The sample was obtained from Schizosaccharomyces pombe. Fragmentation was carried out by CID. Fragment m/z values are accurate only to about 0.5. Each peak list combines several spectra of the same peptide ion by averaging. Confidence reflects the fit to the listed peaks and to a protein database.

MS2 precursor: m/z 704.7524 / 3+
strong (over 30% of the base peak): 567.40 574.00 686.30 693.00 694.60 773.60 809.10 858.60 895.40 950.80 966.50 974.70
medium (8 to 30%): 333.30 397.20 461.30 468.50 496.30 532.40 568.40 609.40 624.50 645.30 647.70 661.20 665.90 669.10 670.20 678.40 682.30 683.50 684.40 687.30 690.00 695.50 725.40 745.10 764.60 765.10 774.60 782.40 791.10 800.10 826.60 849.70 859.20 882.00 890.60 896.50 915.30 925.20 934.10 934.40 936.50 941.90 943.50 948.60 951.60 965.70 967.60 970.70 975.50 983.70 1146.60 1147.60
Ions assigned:
y3 +SVK: 333.30
y4 +Q: 461.30
y6 +LA: 645.30
y8 +YQ: 936.50
y10 +PI: 1146.60
y10²⁺: 574.00
y11²⁺ +A: 609.40
y12²⁺ +I: 665.90
y13²⁺ +G: 694.60
y14²⁺ +T: 745.10
y16²⁺ +AG: 809.10
y17²⁺ +V: 858.60
y18²⁺ +I: 915.30
y19²⁺ +A: 950.80
b4: 397.20
b5 +V: 496.30
b6 +A: 567.40
b7 +G: 624.50
b8 +T: 725.40
b9 +G: 782.40
b10 +I: 895.40
b11 +A: 966.50
b16²⁺: 791.10
b17²⁺ +A: 826.60
b18²⁺ +Q: 890.60
b19²⁺ +S: 934.10
b20²⁺ +V: 983.70
b20-H2O²⁺: 974.70
y5 or b12²⁺: 532.40
y15²⁺ or y7: 773.60
b6 isotope: 568.40
b10 isotope: 896.50
b11 isotope: 967.60
y10 isotope: 1147.60
Match: IVAIVAGTGIAPIYQLAQSVK - near certain, 99%
Backbone bonds with an ion: 17 of 20 | From protein: Uncharacterized FAD-binding protein C17H9.12c (SPAC17H9.12c, O13809) | Protein's organism: Schizosaccharomyces pombe